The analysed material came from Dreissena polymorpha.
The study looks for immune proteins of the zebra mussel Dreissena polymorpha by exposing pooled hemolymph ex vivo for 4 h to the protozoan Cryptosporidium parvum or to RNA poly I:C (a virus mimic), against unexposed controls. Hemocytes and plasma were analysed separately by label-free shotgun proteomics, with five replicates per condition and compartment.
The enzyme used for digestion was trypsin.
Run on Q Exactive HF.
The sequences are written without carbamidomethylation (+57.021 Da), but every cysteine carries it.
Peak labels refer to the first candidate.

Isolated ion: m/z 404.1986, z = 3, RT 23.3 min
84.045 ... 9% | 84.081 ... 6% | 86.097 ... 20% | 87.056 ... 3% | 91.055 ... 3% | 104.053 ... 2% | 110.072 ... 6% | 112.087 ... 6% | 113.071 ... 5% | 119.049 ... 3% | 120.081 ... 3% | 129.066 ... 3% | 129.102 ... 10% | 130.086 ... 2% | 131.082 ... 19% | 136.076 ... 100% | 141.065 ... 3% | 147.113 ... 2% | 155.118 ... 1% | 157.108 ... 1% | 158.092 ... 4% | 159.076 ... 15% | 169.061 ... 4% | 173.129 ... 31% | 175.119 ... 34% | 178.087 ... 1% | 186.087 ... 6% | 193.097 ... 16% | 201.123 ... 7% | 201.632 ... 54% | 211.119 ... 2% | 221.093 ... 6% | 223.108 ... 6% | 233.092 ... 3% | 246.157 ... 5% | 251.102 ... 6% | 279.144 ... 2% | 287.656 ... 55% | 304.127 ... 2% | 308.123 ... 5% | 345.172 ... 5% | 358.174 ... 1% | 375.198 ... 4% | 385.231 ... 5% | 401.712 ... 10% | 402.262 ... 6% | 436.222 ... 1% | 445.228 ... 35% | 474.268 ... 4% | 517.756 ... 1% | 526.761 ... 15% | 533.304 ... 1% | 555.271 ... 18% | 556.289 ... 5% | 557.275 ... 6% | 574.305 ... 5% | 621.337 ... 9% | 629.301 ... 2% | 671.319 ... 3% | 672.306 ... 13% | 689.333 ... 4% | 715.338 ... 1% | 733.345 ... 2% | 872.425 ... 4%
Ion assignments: {"y1": 175.119, "y3": 402.262, "y3++": 201.632, "y5": 574.305, "y5++": 287.656, "y6": 689.333, "y6++": 345.172, "y7++": 401.712, "y8++": 445.228, "y9++": 526.761, "y10++": 555.271, "b2": 159.076, "y1-H2O": 157.108, "y1-NH3": 158.092, "y3-NH3": 385.231, "y5-NH3": 557.275, "y5-NH3++": 279.144, "y6-H2O": 671.319, "y6-NH3": 672.306, "y8-NH3": 872.425, "y8-H2O++": 436.222, "y9-H2O++": 517.756, "b2-H2O": 141.065, "b3-H2O": 304.127, "a2": 131.082, "int(SI-CO)": 173.129, "int(GY-CO)": 193.097, "int(SI)": 201.123, "int(GY)": 221.093, "int(YS-CO)": 223.108, "int(YS-H2O)": 233.092, "int(YS)": 251.102, "int(GYS)": 308.123, "Imm-L/I": 86.097, "Imm-R-NH3": 112.087, "Imm-Y": 136.076}
First choice: TGYSIDGDARR, probability 0.99
Modified residues: none; Cleavages seen: 8 of 10; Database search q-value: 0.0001; Order not shown by the fragments: G7-D8, A9-R10